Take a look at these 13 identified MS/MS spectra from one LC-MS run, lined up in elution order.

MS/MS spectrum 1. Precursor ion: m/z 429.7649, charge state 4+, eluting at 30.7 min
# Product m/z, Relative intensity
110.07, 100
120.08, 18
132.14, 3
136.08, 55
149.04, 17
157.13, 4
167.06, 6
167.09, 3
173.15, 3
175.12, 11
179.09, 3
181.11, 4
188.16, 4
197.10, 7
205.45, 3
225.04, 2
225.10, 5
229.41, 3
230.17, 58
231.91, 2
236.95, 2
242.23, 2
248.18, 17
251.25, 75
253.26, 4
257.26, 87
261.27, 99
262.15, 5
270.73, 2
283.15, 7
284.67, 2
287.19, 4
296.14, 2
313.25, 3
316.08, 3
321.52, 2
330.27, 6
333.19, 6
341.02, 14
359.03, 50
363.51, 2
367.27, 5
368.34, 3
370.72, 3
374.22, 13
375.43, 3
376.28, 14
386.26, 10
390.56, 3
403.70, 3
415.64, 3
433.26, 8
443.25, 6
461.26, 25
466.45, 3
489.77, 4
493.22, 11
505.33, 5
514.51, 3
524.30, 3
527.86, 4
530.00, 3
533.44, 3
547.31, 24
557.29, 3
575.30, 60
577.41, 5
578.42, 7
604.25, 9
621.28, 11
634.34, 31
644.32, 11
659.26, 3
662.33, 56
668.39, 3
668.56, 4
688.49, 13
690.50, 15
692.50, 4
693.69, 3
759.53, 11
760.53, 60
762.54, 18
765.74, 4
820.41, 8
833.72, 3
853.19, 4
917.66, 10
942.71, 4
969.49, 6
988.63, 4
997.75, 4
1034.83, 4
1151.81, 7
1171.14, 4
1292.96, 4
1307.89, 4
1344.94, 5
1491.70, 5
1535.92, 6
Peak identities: 110.07 = H immonium, 575.30 = b4, 230.17 = cleaved tag, 662.33 = b5, 634.34 = a5, 461.26 = b3, 547.31 = a4, 376.28 = y1, 374.22 = b2, 644.32 = b5-H2O, 917.66 = y4, 433.26 = a3, 443.25 = b3-H2O, 367.27 = y2^2+, 287.19 = b1, 527.86 = y5^2+, 557.29 = b4-H2O, 296.14 = internal SHA
Peptide call: (tmt)-GSSNSHAIK(tmt)K(tmt) (99%)
Chemical formula: C66[13C]12H133N18[15N]3O21
Precursor error: +0.4 ppm
Source protein: Small subunit ribosomal protein S5e (MGAL_10B090487, A0A8B6CES0)
Protein's organism: Mytilus galloprovincialis
Order not shown by the fragments: A7-I8

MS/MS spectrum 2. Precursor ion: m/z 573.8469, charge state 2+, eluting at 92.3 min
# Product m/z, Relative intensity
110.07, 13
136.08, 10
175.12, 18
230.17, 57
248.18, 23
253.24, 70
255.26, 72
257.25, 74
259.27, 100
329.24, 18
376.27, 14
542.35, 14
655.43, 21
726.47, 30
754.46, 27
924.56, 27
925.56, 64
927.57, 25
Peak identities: 230.17 = cleaved tag, 726.47 = b6, 754.46 = y8-CH4SO, 655.43 = b5, 175.12 = y1, 329.24 = b1, 542.35 = b4
Peptide call: (tmt)-VVGGLAM(ox)VR (90%)
Chemical formula: C47[13C]4H92N13[15N]O13S
Precursor error: -0.1 ppm
Source protein: Leucyl aminopeptidase (MGAL_10B063438, A0A8B6EFR5)
Protein's organism: Mytilus galloprovincialis
Order not shown by the fragments: V2-G4, M7-V8

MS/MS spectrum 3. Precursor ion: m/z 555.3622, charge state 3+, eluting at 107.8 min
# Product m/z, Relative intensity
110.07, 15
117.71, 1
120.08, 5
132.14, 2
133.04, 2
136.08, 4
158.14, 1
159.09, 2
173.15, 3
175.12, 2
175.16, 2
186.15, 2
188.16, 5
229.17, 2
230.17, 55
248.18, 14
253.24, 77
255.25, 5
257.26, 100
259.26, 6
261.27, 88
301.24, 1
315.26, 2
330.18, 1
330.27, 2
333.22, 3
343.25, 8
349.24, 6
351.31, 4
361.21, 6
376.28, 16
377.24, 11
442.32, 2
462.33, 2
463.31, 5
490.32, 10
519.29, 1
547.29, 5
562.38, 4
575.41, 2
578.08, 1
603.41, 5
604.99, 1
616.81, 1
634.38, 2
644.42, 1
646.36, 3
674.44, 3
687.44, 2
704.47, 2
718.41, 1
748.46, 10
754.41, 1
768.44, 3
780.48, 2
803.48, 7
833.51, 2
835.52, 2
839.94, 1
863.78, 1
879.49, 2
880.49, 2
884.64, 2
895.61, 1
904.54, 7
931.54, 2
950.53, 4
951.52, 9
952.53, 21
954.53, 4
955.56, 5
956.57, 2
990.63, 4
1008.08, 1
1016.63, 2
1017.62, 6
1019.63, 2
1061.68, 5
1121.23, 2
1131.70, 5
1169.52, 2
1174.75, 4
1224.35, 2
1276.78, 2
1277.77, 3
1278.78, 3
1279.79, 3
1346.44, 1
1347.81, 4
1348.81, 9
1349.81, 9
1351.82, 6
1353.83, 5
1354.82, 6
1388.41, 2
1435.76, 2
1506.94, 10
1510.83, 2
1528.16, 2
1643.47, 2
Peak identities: 230.17 = cleaved tag, 376.28 = y1, 377.24 = b1, 490.32 = b2, 803.48 = b5, 349.24 = a1, 603.41 = b3, 1061.68 = y5, 120.08 = F immonium, 990.63 = y4, 1174.75 = y6, 674.44 = b4, 931.54 = b6, 462.33 = a2, 575.41 = a3, 644.42 = y7^2+
Peptide call: (tmt)-FILAEQK(tmt)K(tmt) (90%)
Chemical formula: C70[13C]12H137N14[15N]3O18
Precursor error: +0.4 ppm
Source protein: fructose-bisphosphatase (MGAL_10B059174, A0A8B6FY69)
Protein's organism: Mytilus galloprovincialis
Order not shown by the fragments: none

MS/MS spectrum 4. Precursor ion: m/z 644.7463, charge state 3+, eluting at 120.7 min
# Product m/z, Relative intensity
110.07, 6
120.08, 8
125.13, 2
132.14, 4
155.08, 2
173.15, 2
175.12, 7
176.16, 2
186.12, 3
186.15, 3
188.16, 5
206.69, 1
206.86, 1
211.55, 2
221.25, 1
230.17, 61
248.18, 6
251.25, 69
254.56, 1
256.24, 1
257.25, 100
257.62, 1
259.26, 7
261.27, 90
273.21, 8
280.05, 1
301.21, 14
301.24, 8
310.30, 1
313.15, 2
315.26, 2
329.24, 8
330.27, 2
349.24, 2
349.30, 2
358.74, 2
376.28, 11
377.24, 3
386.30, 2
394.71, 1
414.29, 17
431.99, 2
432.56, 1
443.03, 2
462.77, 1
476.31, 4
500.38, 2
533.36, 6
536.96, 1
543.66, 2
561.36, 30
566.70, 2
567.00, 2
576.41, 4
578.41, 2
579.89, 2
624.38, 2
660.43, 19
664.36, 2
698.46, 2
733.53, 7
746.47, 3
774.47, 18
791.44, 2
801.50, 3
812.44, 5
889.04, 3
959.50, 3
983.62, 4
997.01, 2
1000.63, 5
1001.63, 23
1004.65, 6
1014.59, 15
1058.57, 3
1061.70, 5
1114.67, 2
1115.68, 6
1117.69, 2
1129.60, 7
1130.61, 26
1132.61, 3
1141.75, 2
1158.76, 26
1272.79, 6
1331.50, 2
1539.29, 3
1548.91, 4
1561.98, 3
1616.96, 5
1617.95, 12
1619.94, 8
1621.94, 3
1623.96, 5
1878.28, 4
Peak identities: 230.17 = cleaved tag, 561.36 = b3, 1158.76 = y7, 660.43 = b4, 774.47 = b5, 414.29 = b2, 301.21 = b1, 376.28 = y1, 273.21 = a1, 120.08 = F immonium, 733.53 = y2, 533.36 = a3, 1272.79 = y8, 1061.70 = y6, 746.47 = a5, 386.30 = a2, 579.89 = y7^2+, 313.15 = internal PGGT
Peptide call: (tmt)-ALFVNPGGTIK(tmt)K(tmt) (99%)
Chemical formula: C82[13C]12H157N18[15N]3O21
Precursor error: -0.3 ppm
Source protein: Integrin alpha 6 (MGAL_10B046847, A0A8B6EP64)
Protein's organism: Mytilus galloprovincialis
Order not shown by the fragments: G7-I10

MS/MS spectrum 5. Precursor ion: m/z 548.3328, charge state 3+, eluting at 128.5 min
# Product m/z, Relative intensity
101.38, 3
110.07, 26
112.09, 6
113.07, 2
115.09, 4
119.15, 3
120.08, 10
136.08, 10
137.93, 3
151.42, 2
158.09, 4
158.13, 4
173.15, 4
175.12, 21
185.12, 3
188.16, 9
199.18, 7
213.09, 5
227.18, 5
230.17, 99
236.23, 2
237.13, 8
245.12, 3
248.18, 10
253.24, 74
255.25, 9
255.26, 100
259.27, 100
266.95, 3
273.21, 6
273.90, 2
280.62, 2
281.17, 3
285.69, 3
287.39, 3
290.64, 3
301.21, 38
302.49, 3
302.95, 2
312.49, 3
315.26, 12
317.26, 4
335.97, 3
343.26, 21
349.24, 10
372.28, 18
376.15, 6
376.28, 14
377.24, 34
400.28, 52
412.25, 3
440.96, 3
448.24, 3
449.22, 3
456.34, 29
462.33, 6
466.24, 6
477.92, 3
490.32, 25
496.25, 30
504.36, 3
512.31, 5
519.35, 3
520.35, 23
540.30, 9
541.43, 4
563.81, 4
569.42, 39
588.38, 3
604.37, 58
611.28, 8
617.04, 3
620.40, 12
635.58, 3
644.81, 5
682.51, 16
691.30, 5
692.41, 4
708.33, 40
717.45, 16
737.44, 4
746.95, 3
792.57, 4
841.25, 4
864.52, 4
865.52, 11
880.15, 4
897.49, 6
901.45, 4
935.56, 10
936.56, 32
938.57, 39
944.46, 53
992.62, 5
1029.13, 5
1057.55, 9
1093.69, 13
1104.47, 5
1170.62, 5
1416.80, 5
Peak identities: 230.17 = cleaved tag, 944.46 = y8-NH3, 708.33 = y6, 569.42 = b3, 496.25 = y4, 456.34 = b2, 343.26 = b1, 175.12 = y1, 682.51 = b4, 315.26 = a1, 136.08 = Y immonium, 1057.55 = y9-NH3, 611.28 = y5, 376.15 = internal PDY, 112.09 = R-NH3 immonium, 466.24 = internal PRPD, 1170.62 = y10-NH3, 691.30 = y6-NH3, 158.09 = y1-NH3, 541.43 = a3, 245.12 = y2-NH3
Peptide call: (tmt)-IILIPRPDYASR (99%)
Chemical formula: C73[13C]4H128N19[15N]O19
Precursor error: -0.2 ppm
Source protein: ATPase AAA-type core domain-containing protein (MGAL_10B040642, A0A8B6F3V5)
Protein's organism: Mytilus galloprovincialis
Order not shown by the fragments: P5-R6, Y9-S11

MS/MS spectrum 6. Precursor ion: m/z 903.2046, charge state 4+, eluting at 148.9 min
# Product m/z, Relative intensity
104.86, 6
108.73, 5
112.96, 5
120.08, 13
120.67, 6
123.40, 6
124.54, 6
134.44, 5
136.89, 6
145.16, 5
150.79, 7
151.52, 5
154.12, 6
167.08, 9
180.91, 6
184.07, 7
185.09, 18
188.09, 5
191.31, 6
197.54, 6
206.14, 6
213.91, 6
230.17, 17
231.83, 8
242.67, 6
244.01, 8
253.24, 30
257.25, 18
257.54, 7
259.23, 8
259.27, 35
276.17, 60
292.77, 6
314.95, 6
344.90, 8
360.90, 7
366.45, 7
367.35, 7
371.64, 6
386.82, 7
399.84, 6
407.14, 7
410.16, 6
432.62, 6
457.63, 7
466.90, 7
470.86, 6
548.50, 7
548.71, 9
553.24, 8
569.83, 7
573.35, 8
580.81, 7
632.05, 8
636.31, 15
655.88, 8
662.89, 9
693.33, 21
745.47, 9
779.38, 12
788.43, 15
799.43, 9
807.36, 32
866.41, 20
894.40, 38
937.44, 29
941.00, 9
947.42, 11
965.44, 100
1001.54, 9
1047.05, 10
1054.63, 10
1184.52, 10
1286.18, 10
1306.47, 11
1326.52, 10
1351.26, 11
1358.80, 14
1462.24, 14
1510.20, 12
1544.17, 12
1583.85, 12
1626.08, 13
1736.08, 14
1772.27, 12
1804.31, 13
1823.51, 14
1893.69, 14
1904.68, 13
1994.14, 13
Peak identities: 965.44 = b8, 276.17 = y2, 894.40 = b7, 807.36 = b6, 937.44 = a8, 693.33 = b5, 866.41 = a7, 230.17 = cleaved tag, 788.43 = y7, 636.31 = b4, 1358.80 = y10, 120.08 = F immonium, 779.38 = a6, 947.42 = b8-H2O, 1001.54 = y9
Peptide call: (tmt)-MSMGGNSAPSFAQGAVSSMSHK(tmt)NVANVLDTR (90%)
Chemical formula: C145[13C]8H251N43[15N]2O49S3
Precursor error: -0.3 ppm
Source protein: Uncharacterized protein (MGAL_10B077567, A0A8B6HIW0)
Protein's organism: Mytilus galloprovincialis
Order not shown by the fragments: M1-G4, P9-H21, N23-V24, A25-D29, T30-R31

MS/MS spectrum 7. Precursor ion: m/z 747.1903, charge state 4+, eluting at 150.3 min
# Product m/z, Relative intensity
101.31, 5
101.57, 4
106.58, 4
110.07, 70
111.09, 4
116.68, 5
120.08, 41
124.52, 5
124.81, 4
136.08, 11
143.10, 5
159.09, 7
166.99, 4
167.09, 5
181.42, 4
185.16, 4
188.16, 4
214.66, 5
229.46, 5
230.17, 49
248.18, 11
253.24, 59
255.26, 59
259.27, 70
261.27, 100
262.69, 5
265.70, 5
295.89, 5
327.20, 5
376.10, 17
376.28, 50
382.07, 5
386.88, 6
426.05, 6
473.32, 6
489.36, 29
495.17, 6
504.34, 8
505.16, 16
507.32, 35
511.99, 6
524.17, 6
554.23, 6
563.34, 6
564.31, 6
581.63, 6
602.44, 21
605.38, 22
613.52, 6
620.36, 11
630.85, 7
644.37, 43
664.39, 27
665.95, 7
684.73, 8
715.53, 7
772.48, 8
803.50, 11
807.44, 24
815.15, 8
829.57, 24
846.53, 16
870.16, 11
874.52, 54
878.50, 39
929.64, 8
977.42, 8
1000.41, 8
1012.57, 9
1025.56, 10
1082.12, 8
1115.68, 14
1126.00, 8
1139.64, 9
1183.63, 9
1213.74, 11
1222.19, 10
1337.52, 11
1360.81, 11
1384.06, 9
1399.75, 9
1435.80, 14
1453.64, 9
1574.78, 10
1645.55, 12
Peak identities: 110.07 = H immonium, 874.52 = b6, 376.28 = y1, 230.17 = cleaved tag, 489.36 = y2, 664.39 = b4, 829.57 = y5, 602.44 = y3, 846.53 = a6, 136.08 = Y immonium, 1139.64 = b8, 715.53 = y4, 563.34 = b3, 327.20 = internal VQV
Peptide call: (tmt)-LGYTPLHQAAQQGHVQVVNLLLK(tmt) (90%)
Chemical formula: C131[13C]8H227N35[15N]2O35
Precursor error: -0.3 ppm
Source protein: Ankyrin (MGAL_10B052103, A0A8B6H9A3)
Protein's organism: Mytilus galloprovincialis
Order not shown by the fragments: L1-Y3, P5-L6, H7-Q8, A9-V18

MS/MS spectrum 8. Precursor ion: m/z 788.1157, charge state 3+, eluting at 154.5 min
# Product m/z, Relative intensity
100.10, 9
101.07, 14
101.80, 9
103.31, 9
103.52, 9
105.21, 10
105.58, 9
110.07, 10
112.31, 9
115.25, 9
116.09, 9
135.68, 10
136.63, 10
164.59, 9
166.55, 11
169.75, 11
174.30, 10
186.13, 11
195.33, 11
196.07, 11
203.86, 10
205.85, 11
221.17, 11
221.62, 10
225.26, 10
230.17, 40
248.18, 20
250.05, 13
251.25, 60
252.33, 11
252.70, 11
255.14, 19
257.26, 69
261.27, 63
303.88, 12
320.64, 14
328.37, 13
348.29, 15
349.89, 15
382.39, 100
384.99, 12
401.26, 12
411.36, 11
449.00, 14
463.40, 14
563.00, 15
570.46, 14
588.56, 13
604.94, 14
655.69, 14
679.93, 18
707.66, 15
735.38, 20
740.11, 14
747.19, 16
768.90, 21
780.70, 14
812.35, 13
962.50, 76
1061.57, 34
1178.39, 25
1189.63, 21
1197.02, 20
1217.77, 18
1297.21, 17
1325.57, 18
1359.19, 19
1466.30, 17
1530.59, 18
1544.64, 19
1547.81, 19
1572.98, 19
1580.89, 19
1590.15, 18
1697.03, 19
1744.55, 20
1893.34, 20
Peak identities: 962.50 = y8, 230.17 = cleaved tag, 1061.57 = y9, 1189.63 = y10, 735.38 = y6, 1547.81 = y13, 255.14 = y2-NH3, 101.07 = Q immonium
Peptide call: (tmt)-LK(tmt)DVMQQVQVYATQPR (90%)
Chemical formula: C99[13C]8H178N26[15N]2O29S
Precursor error: +0.4 ppm
Source protein: U4/U6 small nuclear ribonucleoprotein Prp31 (MGAL_10B081863, A0A8B6HMH7)
Protein's organism: Mytilus galloprovincialis
Order not shown by the fragments: L1-D3, V4-Q6, Q9-V10, Y11-R16

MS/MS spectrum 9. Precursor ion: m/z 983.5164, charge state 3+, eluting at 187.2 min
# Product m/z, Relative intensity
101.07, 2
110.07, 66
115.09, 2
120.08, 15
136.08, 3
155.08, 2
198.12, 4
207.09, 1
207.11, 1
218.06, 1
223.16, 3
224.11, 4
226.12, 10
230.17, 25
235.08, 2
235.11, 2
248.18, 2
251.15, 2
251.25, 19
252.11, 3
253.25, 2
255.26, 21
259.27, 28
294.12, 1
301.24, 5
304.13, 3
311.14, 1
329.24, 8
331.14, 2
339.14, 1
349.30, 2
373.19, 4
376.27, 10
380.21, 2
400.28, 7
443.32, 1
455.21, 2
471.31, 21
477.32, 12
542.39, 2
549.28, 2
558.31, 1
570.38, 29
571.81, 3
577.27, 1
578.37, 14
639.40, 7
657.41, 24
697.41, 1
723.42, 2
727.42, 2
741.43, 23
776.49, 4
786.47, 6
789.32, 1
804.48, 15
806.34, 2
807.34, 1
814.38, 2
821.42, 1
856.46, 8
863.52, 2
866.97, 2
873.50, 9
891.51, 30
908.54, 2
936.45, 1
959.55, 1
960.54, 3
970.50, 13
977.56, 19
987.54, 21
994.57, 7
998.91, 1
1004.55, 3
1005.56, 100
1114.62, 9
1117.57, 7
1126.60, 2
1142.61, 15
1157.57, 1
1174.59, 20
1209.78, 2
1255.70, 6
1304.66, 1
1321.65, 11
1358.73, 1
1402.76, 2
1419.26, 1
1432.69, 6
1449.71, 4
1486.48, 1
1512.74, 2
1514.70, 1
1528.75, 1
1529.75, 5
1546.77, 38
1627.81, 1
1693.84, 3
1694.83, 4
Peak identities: 1005.56 = b8, 110.07 = H immonium, 1546.77 = y11, 891.51 = b7, 570.38 = b4, 230.17 = cleaved tag, 657.41 = b5, 741.43 = y4, 471.31 = b3, 987.54 = b8-H2O, 1174.59 = y8, 977.56 = a8, 1142.61 = b9, 120.08 = F immonium, 804.48 = b6, 578.37 = y3, 970.50 = y6, 477.32 = y2, 1321.65 = y9, 226.12 = internal PQ, 376.27 = y1, 873.50 = b7-H2O, 1114.62 = a9, 856.46 = y5, 329.24 = b1, 639.40 = b5-H2O, 400.28 = b2, 1117.57 = y7, 1432.69 = y10-NH3, 786.47 = b6-H2O, 1255.70 = b10, 301.24 = a1, 1529.75 = y11-NH3, 373.19 = internal FPQ, 776.49 = a6, 1449.71 = y10, 198.12 = internal PQ-CO, 1694.83 = y12 isotope, 224.11 = internal NH-CO, 1693.84 = y12, 136.08 = Y immonium, 571.81 = b9^2+, 252.11 = internal NH, 223.16 = internal HL-CO, 863.52 = a7, 1402.76 = b11, 235.11 = internal SF, 251.15 = internal HL, 542.39 = a4, 101.07 = Q immonium, 723.42 = y4-H2O, 443.32 = a3, 207.11 = internal SF-CO, 339.14 = internal SNH, 1157.57 = y8-NH3, 577.27 = internal PQFGF, 1528.75 = y11-H2O
Peptide call: (tmt)-VAAVSFSNHLFPQFGFNDYTTK(tmt) (99%)
Chemical formula: C133[13C]8H204N30[15N]2O37
Precursor error: -0.0 ppm
Source protein: VWFA domain-containing protein (MGAL_10B052808, A0A8B6CB10)
Protein's organism: Mytilus galloprovincialis
Order not shown by the fragments: none

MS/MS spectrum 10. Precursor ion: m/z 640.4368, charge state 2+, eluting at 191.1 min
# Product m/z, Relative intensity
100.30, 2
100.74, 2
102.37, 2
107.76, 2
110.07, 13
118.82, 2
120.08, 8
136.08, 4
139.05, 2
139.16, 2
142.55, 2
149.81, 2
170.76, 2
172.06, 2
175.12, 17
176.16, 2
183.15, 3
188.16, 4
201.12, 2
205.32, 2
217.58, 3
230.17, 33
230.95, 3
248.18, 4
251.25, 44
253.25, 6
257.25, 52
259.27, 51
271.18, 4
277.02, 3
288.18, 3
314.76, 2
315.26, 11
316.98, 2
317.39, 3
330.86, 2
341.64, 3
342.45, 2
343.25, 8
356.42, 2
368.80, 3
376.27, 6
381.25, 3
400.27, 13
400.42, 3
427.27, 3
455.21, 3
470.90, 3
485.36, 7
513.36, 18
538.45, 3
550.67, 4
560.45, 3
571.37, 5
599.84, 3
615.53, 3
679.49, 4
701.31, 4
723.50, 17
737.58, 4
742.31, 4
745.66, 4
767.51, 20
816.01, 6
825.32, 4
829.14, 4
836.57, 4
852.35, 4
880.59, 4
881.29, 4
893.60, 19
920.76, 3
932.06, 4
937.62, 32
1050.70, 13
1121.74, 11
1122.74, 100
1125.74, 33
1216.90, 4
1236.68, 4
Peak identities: 230.17 = cleaved tag, 937.62 = y9, 767.51 = y7, 893.60 = b7, 513.36 = b3, 723.50 = b5, 175.12 = y1, 400.27 = b2, 315.26 = a1, 343.25 = b1, 485.36 = a3, 836.57 = b6, 271.18 = y2-NH3, 880.59 = y8, 427.27 = y4-NH3, 381.25 = internal GLPI
Peptide call: (tmt)-LGLPILGVIR (99%)
Chemical formula: C58[13C]4H111N14[15N]O13
Precursor error: +0.0 ppm
Order not shown by the fragments: P4-I5, V8-I9

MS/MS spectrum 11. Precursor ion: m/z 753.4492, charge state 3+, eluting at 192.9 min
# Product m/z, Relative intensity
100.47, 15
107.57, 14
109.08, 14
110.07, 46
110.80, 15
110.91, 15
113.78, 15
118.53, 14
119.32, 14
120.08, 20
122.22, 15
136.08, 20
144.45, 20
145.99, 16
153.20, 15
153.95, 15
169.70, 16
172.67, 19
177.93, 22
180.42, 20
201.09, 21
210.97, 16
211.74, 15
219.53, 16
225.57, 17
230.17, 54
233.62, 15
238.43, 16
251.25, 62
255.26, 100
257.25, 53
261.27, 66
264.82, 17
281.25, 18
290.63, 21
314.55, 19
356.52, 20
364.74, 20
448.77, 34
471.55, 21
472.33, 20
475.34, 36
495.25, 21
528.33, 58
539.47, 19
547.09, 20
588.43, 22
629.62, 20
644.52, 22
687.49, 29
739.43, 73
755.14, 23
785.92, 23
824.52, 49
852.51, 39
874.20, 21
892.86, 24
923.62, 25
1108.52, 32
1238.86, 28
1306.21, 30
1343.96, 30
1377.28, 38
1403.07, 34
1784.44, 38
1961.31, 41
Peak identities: 739.43 = b5, 528.33 = b3, 230.17 = cleaved tag, 824.52 = a6, 852.51 = b6, 475.34 = y2, 687.49 = y4, 588.43 = y3, 136.08 = Y immonium, 120.08 = F immonium
Peptide call: (tmt)-GLQPNIYPSPFQVLVK(tmt) (90%)
Chemical formula: C102[13C]8H174N22[15N]2O26
Precursor error: +0.8 ppm
Source protein: Cytochrome b561 domain-containing protein (MGAL_10B082362, A0A8B6HJA5)
Protein's organism: Mytilus galloprovincialis
Order not shown by the fragments: G1-Q3, P4-N5, Y7-Q12, V15-K16

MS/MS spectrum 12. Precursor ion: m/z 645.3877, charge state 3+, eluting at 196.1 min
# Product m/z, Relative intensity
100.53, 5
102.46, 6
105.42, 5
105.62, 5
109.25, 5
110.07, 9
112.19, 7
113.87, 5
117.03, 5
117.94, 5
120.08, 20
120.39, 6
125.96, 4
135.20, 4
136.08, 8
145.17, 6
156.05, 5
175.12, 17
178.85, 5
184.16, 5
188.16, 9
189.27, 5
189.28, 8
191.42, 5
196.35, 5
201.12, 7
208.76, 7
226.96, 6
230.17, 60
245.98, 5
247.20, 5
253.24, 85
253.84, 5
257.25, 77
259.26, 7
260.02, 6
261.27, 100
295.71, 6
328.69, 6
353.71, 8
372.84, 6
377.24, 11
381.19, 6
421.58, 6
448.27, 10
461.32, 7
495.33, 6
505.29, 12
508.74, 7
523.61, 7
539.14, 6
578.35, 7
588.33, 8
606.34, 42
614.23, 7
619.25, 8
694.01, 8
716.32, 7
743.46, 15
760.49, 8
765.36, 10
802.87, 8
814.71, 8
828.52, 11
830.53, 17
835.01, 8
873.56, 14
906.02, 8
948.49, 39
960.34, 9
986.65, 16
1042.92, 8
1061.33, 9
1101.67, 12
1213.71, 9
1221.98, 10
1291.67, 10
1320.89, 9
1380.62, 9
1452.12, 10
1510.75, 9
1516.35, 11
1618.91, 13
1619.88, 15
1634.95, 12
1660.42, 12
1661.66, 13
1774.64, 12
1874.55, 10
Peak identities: 230.17 = cleaved tag, 606.34 = b4, 948.49 = b7, 120.08 = F immonium, 175.12 = y1, 986.65 = y6, 743.46 = y4-NH3, 873.56 = y5, 1101.67 = y7, 505.29 = b3, 377.24 = b1, 448.27 = b2, 760.49 = y4, 588.33 = b4-H2O, 578.35 = a4
Peptide call: (tmt)-FAGTVQDLLDK(tmt)LR (99%)
Chemical formula: C82[13C]8H150N20[15N]2O24
Precursor error: +0.5 ppm
Source protein: Beta-galactosidase (MGAL_10B036137, A0A8B6H449)
Protein's organism: Mytilus galloprovincialis
Order not shown by the fragments: V5-Q6, D10-L12

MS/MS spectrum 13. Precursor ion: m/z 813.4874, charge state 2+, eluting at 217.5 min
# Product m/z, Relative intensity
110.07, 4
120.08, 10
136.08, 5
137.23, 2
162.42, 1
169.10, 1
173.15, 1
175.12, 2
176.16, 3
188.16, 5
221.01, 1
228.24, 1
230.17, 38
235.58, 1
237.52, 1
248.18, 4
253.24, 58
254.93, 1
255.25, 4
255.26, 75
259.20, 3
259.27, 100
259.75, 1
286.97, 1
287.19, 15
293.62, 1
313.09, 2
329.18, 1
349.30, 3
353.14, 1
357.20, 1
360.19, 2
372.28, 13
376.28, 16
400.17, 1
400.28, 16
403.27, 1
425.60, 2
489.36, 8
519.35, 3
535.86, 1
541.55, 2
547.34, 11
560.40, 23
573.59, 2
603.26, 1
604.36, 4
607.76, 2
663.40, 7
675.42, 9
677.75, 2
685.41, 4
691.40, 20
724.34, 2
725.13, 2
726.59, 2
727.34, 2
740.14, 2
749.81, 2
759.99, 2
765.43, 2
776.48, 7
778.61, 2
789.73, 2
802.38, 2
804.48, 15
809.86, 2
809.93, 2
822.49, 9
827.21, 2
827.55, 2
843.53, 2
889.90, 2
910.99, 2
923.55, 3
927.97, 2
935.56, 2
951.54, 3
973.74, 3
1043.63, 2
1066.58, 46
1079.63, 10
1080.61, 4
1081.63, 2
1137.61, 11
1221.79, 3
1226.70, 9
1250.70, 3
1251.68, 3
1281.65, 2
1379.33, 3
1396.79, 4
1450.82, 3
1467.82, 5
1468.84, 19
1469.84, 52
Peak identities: 1066.58 = b8, 230.17 = cleaved tag, 560.40 = y3, 691.40 = b5, 400.28 = b2, 376.28 = y1, 804.48 = b6, 287.19 = b1, 372.28 = a2, 1137.61 = b9, 547.34 = b3, 120.08 = F immonium, 1079.63 = y8, 675.42 = y4, 822.49 = y5, 1226.70 = y9, 489.36 = y2, 776.48 = a6, 663.40 = a5, 604.36 = b4, 519.35 = a3, 951.54 = b7, 1250.70 = b10, 259.20 = a1, 935.56 = y6
Peptide call: (tmt)-GLFGSLFDALK(tmt) (99%)
Chemical formula: C72[13C]8H126N14[15N]2O19
Precursor error: +0.5 ppm
Source protein: Uncharacterized protein (MGAL_10B003980, A0A8B6EQN5)
Protein's organism: Mytilus galloprovincialis
Order not shown by the fragments: none

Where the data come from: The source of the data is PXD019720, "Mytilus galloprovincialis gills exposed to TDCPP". Species sampled: Mytilus galloprovincialis. Mediterranean mussels were exposed for 7 and 28 days to seawater (control), an acetone solvent control, or 10 µg/L of the flame retardant TDCPP, and their gill proteomes were compared. Gill protein pools from the six treatments were labelled with TMT 6-plex, with one pool per treatment in each of three multiplexed experiments. Each experiment was split into eight high-pH reversed-phase fractions. Recorded for this sample: run type: fraction series; material: gills; mixed conditions: control, solvent control (acetone) and TDCPP 10 µg/L at 7 and 28 days; extract: high pH reversed-phase peptide fraction; fraction: fraction 8. Proteins were proteolysed with trypsin. Analysis was carried out on LTQ Orbitrap Elite.